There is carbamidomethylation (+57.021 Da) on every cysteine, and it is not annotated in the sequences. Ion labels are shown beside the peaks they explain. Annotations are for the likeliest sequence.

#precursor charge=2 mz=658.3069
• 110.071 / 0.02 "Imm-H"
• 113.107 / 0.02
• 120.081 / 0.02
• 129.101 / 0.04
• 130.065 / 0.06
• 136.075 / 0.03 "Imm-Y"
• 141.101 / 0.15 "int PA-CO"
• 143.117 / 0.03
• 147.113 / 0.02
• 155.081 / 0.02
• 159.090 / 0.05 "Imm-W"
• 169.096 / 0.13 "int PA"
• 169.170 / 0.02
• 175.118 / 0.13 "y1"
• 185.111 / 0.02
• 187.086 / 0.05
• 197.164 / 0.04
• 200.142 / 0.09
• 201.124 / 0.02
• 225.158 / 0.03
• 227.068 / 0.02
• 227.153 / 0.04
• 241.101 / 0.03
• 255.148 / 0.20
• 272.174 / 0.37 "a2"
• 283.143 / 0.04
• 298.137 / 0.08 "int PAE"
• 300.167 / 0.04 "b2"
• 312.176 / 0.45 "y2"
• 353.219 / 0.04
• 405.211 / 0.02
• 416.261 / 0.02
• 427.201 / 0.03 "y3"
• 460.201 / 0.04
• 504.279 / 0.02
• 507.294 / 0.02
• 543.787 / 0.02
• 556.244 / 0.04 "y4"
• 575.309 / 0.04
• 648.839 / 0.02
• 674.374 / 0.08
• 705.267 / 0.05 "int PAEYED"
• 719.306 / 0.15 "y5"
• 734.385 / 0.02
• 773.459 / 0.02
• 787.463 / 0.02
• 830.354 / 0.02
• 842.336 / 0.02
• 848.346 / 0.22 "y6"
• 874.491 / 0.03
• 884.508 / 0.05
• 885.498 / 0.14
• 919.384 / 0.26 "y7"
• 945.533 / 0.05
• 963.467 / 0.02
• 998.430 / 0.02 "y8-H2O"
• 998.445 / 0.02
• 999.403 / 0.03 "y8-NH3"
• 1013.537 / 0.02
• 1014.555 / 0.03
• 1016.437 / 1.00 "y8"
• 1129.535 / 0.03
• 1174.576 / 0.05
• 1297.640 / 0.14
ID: WLPAEYEDHR
Probability correct: 99%
Formula: C60H82N16O18; Error: -0.0 ppm; Intensity explained: 64%; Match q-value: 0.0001; Protein match: Eosinophil peroxidase (Epx, P49290); Position in protein: 171-180; Observed mass: 1314.599 Da; Residues whose order the peaks leave open: W1-L2

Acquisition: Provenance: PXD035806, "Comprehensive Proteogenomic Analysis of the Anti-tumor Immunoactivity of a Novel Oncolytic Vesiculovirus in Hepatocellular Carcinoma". Organism(s): Mus musculus. Conditions of this sample: extract: FFPE tissue, SDS lysis, FASP trypsin digestion. Protein digestion was performed with trypsin. Measurements were performed with Orbitrap Exploris 480 as the instrument.